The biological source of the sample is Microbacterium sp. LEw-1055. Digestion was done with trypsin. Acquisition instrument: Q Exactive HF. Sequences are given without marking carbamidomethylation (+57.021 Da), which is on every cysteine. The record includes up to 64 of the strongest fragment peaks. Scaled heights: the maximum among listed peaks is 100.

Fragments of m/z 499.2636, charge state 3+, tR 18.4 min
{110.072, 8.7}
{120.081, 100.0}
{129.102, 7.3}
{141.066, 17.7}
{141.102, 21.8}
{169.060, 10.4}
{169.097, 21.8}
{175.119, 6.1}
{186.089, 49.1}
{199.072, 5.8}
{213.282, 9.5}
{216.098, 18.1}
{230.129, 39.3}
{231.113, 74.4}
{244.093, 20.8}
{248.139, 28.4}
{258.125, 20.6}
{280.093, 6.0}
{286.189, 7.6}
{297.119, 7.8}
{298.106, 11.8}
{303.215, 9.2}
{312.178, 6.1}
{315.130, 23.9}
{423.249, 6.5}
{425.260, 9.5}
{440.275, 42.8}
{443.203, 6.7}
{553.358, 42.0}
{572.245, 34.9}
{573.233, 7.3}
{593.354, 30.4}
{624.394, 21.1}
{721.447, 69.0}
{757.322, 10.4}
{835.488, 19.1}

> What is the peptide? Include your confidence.
#1 QFANEANPAIHRK, probability 0.99

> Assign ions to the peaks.
120.08 [immonium F]; 721.45 [y6]; 186.09 [int AN]; 440.28 [y3]; 553.36 [y4]; 572.25 [b5-H2O]; 248.14 [a2]; 315.13 [int ANE]; 141.10 [int PA-CO]; 169.10 [int PA]; 624.39 [y5]; 244.09 [int NE]; 258.13 [b2-H2O]; 835.49 [y7]; 216.10 [int NE-CO]; 757.32 [b7-H2O]; 303.22 [y2]; 110.07 [immonium H]; 297.12 [int ANE-H2O]; 286.19 [y2-NH3]; 129.10 [y1-H2O]; 573.23 [b5-NH3]; 443.20 [b4-H2O]; 423.25 [y3-NH3]